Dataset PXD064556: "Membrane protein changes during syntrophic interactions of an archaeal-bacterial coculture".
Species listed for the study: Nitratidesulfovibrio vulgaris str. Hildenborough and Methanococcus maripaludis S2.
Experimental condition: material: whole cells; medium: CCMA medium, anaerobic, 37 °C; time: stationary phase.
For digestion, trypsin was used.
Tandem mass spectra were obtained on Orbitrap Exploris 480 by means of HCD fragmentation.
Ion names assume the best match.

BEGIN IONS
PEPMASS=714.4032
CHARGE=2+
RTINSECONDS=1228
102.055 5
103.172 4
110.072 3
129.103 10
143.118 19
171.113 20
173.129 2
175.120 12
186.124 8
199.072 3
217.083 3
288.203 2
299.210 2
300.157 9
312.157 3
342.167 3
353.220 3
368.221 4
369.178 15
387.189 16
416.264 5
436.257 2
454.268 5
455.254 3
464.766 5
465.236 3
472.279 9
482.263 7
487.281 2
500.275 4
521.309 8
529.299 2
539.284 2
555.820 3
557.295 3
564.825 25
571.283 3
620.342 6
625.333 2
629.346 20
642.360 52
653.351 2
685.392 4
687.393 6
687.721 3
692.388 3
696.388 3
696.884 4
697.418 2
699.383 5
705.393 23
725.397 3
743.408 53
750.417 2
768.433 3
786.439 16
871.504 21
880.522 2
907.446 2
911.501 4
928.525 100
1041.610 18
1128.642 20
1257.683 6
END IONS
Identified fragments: 175.120 y1, 288.203 y2, 416.264 y3, 642.360 y5, 743.408 y6, 871.504 y7, 436.257 y7^2+, 928.525 y8, 464.766 y8^2+, 1041.610 y9, 521.309 y9^2+, 1128.642 y10, 564.825 y10^2+, 1257.683 y11, 629.346 y11^2+, 171.113 b2, 300.157 b3, 387.189 b4, 500.275 b5, 557.295 b6, 685.392 b7, 786.439 b8, 625.333 y5-17, 725.397 y6-18, 911.501 y8-17, 555.820 y10-18^2+, 620.342 y11-18^2+, 369.178 b4-18, 482.263 b5-18, 539.284 b6-18, 768.433 b8-18, 143.118 a2, 472.279 a5, 529.299 a6, 705.393 prec-18^2+, 186.124 int(GK), 199.072 int(ES-18), 217.083 int(ES), 299.210 int(LGK), 102.055 imm. E
Top candidate: GLESLGKTPEQLR
Est. probability: 99%
Close rivals: nothing close
Calculated mass: 1426.7780 Da | Share of listed intensity explained: 87% | Bond coverage: 10 of 12 | Protein: Trigger factor (tig, Q72CE9) | Species: Nitratidesulfovibrio vulgaris | Observed mass: 1426.792 Da